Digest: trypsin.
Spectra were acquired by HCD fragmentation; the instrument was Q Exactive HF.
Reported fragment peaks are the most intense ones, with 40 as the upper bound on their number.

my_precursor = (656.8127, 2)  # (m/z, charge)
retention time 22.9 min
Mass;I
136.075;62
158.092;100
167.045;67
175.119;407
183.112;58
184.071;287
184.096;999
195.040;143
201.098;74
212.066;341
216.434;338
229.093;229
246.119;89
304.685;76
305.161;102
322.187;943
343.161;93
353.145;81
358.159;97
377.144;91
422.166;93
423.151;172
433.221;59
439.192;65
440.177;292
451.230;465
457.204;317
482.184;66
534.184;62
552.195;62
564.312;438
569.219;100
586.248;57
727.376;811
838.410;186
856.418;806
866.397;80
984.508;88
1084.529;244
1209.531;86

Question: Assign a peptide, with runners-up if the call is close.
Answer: NNK(+100.02)EYLEFR
Posterior probability: 99%

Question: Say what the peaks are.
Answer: {"322.187": "y2", "727.376": "y5", "856.418": "y6", "451.230": "y3", "564.312": "y4", "175.119": "y1", "212.066": "b2-NH3", "457.204": "b3", "440.177": "b3-NH3", "1084.529": "y7", "229.093": "b2", "838.410": "y6-H2O", "305.161": "y2-NH3", "569.219": "b4-NH3", "158.092": "y1-NH3", "358.159": "K(+100.02)E internal", "343.161": "NK(+100.02) internal", "201.098": "a2", "439.192": "b3-H2O", "136.075": "imm(Y)", "433.221": "y3-H2O", "586.248": "b4"}

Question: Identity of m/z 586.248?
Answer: m/z 586.248 is labelled b4, which refers to the first 4 residues (NNKE), charge 1+.

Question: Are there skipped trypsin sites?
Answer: No missed sites.

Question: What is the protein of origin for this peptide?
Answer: Protein NipSnap homolog 1 (Nipsnap1, O55125), residues 144 to 152.

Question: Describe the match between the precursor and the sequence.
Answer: theoretical_mz=656.8120; error=+1.0 ppm.